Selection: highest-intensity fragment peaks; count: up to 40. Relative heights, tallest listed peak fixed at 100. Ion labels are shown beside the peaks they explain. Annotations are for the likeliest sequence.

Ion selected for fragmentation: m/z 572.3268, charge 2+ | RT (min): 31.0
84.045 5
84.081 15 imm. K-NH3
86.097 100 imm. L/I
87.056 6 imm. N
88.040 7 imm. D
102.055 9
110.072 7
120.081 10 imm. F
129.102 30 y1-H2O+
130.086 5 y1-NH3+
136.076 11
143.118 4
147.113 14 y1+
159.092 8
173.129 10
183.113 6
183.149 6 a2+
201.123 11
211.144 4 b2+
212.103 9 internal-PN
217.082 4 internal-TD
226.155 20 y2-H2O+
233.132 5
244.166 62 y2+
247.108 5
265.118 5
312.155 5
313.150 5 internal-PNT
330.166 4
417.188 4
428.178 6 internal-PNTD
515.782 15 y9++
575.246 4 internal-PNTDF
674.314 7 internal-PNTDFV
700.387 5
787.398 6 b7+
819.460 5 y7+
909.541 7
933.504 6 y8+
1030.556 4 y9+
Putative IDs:
1. IPNTDFVIPK (0.99)
Modified residues: none
Chemical formula: C54H86N12O15
Calculated mass: 1142.6336 Da
Intensity explained: 76%
Bonds covered: 6 of 9
Observed mass: 1142.639 Da
Order not fixed by the main ion series: T4-V7

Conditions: Experimental condition: organism: SEM1b microbial consortium (Ruminiclostridium thermocellum, Coprothermobacter proteolyticus, Methanothermobacter thermautotrophicus and others); material: cells from culture; medium: spruce cellulose medium; time: 38 h. The proteins were cleaved with trypsin. The peptide ions were fragmented by HCD; the mass spectrometer was Q Exactive.